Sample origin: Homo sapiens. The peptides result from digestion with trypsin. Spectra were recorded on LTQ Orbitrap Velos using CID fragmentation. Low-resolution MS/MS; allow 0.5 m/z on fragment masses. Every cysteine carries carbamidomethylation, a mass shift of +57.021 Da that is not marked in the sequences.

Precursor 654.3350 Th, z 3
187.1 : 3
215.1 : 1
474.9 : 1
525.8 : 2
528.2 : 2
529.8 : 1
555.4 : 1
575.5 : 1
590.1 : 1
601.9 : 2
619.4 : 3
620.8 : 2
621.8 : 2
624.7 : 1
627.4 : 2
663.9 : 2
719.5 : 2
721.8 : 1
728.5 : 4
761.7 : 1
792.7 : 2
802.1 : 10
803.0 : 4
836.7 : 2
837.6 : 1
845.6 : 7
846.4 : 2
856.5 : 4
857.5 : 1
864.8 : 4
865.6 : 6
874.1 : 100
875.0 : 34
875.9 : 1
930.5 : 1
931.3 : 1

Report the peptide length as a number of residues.
The peptide is 17 residues long.

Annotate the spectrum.
y7+ at 856.5, y9++ at 525.8, y12++ at 728.5, y13++ at 802.1, y14++ at 845.6, y15++ at 874.1, y16+++ at 620.8, y15-H2O++ at 864.8, a2+ at 187.1, y7+ M+1 at 857.5

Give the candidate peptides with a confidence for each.
1. TLGSFEFEGHSLTQFVR(+6) (confidence 99%)